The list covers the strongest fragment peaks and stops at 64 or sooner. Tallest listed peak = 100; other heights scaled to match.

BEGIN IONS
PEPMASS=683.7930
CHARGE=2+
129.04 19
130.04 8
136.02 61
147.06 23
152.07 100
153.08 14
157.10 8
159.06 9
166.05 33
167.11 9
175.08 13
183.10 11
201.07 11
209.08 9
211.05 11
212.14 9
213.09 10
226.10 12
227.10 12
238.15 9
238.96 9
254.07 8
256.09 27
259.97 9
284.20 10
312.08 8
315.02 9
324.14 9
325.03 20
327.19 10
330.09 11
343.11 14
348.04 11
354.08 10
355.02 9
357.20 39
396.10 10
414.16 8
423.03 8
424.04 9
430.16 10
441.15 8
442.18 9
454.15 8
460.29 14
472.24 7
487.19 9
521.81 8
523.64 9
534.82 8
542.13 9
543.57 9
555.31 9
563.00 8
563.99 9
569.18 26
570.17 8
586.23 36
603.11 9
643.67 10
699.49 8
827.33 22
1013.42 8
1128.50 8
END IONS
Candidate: S(+79.97)ADSVEEPDPLK (moderate, 65%) or SADS(+79.97)VEEPDPLK (very low, 35%)
Source protein: Junctional cadherin 5-associated protein (Jcad, Q5DTX6)
Protein positions: 1245-1256
Taxon: Mus musculus
Fragment assignments for the leading candidate: y1 +K at 147.06, y3 +PL at 357.20, y4 +D at 472.24, y5 +P at 569.18, y7 +EE at 827.33, y7++ at 414.16, y9 +SV at 1013.42, y10 +D at 1128.50, b2 +S(+79.97)A at 238.96, b3 +D at 354.08, b4 +S at 441.15, y1-H2O at 129.04, y4-H2O at 454.15, b3-H3PO4 at 256.09, b4-H3PO4 at 343.11, b4-H2O at 423.03, b5-H3PO4 at 442.18, a2 at 211.05, y5 isotope at 570.17

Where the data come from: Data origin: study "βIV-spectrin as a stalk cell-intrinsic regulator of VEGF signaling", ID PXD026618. The sample analysed here came from Mus musculus. Conditions of this sample: material: endothelial cells; extract: phosphopeptide enrichment, TiO2. Acquired on Orbitrap Fusion Lumos. Fragment tolerance: 0.5 m/z.